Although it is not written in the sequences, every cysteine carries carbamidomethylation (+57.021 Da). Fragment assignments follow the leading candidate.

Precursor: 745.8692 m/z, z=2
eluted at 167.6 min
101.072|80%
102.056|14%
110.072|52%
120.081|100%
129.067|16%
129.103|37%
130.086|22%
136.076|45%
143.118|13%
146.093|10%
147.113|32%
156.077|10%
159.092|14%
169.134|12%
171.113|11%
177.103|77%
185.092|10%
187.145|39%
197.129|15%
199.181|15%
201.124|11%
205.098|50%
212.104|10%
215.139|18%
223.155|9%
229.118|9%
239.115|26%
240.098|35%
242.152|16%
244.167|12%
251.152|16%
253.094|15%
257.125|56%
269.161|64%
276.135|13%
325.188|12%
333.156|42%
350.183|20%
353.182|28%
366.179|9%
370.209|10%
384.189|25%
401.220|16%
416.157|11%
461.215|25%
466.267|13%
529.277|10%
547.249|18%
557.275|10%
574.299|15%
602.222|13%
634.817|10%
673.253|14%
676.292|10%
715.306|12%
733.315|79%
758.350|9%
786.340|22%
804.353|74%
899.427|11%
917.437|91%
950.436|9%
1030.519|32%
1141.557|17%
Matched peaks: [(269.161, "y(2)"), (384.189, "y(3)"), (547.249, "y(4)"), (676.292, "y(5)"), (733.315, "y(6)"), (804.353, "y(7)"), (917.437, "y(8)"), (1030.519, "y(9)"), (205.098, "b(2)"), (333.156, "b(3)"), (461.215, "b(4)"), (574.299, "b(5)"), (251.152, "y(2)-H2O"), (366.179, "y(3)-H2O"), (715.306, "y(6)-H2O"), (786.340, "y(7)-H2O"), (899.427, "y(8)-H2O"), (1141.557, "y(10)-NH3"), (634.817, "y(11)-H2O²⁺"), (557.275, "b(5)-NH3"), (177.103, "a(2)"), (129.067, "int(AG)"), (242.152, "int(QI)"), (253.094, "int(DH)"), (257.125, "int(QQ)"), (276.135, "int(FQ)"), (370.209, "int(QQI)"), (416.157, "int(YDH)"), (101.072, "immonium Q"), (102.056, "immonium E"), (110.072, "immonium H"), (120.081, "immonium F"), (136.076, "immonium Y")]
Possible identities:
1. GFQQILAGEYDHL (0.99)
Modifications: none
Chemical formula: C68H99N17O21
Monoisotopic mass: 1489.7201 Da
Bond coverage: 10 of 12
Species: Homo sapiens
Order not fixed by the main ion series: G1-F2, H12-L13

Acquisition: Sample origin: Homo sapiens. Dissociation method: HCD.